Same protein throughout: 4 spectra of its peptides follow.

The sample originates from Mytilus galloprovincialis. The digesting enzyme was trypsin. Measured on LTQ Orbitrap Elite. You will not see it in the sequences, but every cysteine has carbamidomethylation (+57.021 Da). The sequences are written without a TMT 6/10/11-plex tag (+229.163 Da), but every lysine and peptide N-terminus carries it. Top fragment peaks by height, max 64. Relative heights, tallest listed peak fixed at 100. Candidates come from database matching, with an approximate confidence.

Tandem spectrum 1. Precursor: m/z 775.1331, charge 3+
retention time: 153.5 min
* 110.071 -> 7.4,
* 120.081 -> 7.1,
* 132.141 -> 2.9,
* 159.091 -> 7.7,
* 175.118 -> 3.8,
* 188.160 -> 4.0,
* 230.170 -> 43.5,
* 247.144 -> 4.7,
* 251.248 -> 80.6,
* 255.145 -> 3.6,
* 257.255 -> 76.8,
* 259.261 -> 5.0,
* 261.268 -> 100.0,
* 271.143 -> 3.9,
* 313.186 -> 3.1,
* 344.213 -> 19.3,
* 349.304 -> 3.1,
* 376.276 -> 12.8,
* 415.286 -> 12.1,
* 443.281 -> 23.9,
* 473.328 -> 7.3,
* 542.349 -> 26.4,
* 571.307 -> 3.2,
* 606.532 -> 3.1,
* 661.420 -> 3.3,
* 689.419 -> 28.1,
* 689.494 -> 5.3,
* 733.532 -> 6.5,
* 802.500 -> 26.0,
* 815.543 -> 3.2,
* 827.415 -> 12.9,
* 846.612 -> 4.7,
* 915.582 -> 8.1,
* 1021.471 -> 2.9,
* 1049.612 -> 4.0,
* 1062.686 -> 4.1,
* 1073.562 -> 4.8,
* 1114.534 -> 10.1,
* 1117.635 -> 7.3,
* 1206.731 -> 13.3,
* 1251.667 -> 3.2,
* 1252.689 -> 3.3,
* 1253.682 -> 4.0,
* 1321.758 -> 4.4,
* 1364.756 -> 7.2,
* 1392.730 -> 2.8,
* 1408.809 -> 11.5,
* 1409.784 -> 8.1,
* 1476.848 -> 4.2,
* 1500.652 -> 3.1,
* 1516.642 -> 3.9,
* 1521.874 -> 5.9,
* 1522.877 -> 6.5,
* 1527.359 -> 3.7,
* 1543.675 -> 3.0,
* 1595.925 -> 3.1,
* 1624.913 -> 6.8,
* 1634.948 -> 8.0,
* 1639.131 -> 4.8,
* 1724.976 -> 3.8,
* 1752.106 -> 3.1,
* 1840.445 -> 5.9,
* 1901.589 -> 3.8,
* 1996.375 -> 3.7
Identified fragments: Imm-F 120.081; whole tag 230.170; b1 344.213; y1 376.276; a2 415.286; b2 443.281; b3 542.349; a4 661.420; b4 689.419; y2 733.532; b5 802.500; y3 846.612; b6 915.582; y5 1062.686; b8 1117.635; y7 1206.731; y8 1321.758; y9 1408.809; y10 1521.874; y10 13C 1522.877; y11 1634.948
Proposed peptide: NVVFLLSDGSTDIKK
Confidence in the match: near certain

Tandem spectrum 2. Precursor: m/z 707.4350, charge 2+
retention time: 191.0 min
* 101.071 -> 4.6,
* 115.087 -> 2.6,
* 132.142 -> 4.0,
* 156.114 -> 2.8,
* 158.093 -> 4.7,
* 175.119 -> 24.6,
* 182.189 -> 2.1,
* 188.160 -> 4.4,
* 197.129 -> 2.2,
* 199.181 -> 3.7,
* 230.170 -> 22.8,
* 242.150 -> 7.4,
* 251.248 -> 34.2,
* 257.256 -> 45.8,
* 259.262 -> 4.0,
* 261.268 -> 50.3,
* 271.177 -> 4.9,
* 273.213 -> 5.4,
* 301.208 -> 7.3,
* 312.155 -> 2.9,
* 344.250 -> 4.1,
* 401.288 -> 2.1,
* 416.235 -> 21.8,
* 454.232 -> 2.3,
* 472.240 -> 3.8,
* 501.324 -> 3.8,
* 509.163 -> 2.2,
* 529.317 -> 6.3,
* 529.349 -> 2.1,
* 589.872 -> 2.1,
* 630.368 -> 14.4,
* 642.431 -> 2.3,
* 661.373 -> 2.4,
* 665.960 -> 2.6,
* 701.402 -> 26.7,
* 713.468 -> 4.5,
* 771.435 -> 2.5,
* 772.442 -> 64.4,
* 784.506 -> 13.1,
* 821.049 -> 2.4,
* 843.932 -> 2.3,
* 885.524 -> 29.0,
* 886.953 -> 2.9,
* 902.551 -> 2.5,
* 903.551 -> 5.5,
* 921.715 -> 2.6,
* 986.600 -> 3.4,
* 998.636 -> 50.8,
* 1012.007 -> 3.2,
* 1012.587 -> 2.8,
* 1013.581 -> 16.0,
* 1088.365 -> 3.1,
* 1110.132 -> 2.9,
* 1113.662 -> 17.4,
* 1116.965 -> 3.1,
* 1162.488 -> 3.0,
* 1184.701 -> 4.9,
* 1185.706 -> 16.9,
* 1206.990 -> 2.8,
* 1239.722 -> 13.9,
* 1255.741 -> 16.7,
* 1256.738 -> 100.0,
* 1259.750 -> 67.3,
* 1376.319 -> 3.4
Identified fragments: Imm-Q 101.071; y1-NH3 158.093; y1 175.119; whole tag 230.170; int LQ 242.150; y2-NH3 271.177; a1 273.213; b1 301.208; y3 401.288; b2 416.235; a3 501.324; b3 529.317; y4 529.349; b4 630.368; y5 642.431; b5 701.402; y6 713.468; b6 772.442; y7 784.506; b7 885.524; y9 998.636; b8 1013.581; y10 1113.662
Proposed peptide: ADLTAALQLLR
Confidence in the match: near certain

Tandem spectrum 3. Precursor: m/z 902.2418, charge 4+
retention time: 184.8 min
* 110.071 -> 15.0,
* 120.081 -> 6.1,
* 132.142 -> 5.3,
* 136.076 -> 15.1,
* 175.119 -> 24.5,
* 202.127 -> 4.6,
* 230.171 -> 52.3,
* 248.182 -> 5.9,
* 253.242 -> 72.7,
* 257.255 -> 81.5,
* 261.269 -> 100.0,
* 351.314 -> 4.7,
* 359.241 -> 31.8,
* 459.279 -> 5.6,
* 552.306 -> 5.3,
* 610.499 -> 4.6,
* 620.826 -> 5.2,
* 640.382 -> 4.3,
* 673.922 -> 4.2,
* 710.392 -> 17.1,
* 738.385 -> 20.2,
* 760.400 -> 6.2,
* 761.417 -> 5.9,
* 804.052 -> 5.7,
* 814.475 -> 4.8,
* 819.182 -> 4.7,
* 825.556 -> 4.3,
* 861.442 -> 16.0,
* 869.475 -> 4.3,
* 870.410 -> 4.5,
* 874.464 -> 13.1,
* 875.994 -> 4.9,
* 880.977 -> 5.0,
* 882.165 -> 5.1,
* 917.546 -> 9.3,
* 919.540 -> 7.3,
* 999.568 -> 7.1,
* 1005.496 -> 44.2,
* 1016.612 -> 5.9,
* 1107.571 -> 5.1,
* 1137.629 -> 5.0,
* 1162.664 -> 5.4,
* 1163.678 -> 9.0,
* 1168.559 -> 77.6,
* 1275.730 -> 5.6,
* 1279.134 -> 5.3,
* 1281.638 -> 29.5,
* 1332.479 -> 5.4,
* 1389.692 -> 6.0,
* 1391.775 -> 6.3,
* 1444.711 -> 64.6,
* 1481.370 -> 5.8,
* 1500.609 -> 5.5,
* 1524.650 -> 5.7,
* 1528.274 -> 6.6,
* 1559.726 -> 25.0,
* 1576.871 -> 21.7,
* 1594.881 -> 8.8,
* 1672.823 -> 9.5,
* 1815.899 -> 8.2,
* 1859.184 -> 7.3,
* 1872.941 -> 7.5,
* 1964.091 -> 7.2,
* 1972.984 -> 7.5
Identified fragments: Imm-F 120.081; Imm-Y 136.076; y1 175.119; whole tag 230.171; y3 359.241; b4++ 459.279; y7 760.400; y8 861.442; b4 917.546; y10 1005.496; b5 1016.612; b6 1163.678; y11 1168.559; y12 1281.638; y13 1444.711; y14 1559.726; b10 1576.871; y15 1672.823
Proposed peptide: TKNDVFNAIDKIDYIYGSTNTADAIR
Confidence in the match: near certain

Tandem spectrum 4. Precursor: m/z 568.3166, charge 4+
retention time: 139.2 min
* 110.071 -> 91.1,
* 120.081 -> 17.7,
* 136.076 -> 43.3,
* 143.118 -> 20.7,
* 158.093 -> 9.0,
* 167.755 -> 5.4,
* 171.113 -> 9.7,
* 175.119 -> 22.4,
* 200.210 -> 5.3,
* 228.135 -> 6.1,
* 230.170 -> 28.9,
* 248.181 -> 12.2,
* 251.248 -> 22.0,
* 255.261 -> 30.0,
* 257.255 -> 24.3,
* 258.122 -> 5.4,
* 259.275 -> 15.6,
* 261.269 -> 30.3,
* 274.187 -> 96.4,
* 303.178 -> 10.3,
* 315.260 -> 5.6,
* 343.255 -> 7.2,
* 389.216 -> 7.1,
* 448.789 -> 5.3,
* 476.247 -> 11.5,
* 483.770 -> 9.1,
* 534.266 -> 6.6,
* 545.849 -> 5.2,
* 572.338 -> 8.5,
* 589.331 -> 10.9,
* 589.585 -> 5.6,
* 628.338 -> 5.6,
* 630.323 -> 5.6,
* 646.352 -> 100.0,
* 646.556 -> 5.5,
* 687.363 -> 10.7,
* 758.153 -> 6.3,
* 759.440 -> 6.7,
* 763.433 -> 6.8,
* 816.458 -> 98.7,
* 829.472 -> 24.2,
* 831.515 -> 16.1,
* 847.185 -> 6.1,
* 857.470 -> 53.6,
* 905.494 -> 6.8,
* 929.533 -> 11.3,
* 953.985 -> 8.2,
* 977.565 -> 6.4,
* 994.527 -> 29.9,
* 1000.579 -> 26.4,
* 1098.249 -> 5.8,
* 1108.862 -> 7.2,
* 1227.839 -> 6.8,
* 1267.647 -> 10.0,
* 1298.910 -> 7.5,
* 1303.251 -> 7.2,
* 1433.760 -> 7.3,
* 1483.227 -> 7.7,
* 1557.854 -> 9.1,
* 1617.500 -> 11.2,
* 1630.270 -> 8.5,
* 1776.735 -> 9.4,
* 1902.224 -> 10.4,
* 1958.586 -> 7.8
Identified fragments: Imm-H 110.071; Imm-Y 136.076; int GI-CO 143.118; y1-NH3 158.093; int GI 171.113; y1 175.119; int GIG 228.135; whole tag 230.170; y2 274.187; y3 389.216; y4 476.247; b3 572.338; y5 589.331; y6-H2O 628.338; y6 646.352; b4 687.363; y7 759.440; y8 816.458; a6 829.472; b6 857.470; b7 994.527; y10 1000.579
Proposed peptide: ARDDGIHIYAIGIGLSDVR
Confidence in the match: near certain

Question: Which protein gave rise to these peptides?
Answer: Collagen, type VI, alpha (MGAL_10B022863, A0A8B6H779).